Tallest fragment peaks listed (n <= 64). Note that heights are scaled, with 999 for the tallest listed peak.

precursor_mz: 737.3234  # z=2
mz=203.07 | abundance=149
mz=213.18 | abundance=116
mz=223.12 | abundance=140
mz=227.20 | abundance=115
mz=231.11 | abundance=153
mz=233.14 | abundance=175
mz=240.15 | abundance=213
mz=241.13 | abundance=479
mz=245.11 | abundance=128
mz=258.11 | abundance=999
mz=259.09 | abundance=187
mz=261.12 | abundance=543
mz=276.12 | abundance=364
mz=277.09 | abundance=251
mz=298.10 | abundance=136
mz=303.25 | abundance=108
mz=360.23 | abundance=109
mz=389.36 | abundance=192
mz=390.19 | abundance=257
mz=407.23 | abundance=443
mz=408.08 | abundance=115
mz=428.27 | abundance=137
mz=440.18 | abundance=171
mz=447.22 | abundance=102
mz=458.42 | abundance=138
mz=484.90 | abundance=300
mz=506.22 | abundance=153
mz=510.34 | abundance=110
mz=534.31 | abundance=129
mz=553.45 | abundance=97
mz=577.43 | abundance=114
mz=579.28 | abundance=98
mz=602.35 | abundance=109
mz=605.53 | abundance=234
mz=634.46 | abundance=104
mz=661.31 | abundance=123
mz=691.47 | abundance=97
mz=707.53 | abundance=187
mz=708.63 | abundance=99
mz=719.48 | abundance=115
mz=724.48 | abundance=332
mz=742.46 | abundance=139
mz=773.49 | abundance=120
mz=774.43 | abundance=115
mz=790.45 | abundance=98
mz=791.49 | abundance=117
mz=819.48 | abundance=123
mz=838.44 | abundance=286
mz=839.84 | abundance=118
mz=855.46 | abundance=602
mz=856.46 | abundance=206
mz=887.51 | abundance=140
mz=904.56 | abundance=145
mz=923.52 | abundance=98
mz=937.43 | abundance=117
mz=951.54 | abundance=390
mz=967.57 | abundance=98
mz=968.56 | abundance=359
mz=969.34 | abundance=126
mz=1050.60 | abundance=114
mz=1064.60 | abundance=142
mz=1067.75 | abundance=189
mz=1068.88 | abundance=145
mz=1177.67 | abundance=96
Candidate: LMEYGNM(+15.99)LVMEQ
Match probability: 50%
Lower-ranked matches: LM(+15.99)EYGNMLVMEQ [50%]
Observed mass: 1472.632 Da
Peaks accounted for, taking the likeliest candidate: 276.12 y2; 407.23 y3; 506.22 y4; 937.43 y8; 245.11 b2; 855.46 b7; 968.56 b8; 1067.75 b9; 390.19 y3-NH3; 602.35 y5-NH3; 227.20 b2-H2O; 838.44 b7-NH3; 951.54 b8-NH3; 1050.60 b9-NH3; 408.08 y3 isotope; 856.46 b7 isotope; 1068.88 b9 isotope

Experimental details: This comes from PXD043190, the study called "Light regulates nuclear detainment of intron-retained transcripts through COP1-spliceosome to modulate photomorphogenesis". The sample analysed here came from Arabidopsis thaliana. Recorded for this sample: genotype: DCS4 overexpression (Flag tag); treatment: immunoprecipitation bait DCS4 (Flag tag). Proteins were cut into peptides with trypsin. Acquired on Orbitrap Fusion with HCD. MS2 resolution: low (0.5 m/z tolerance).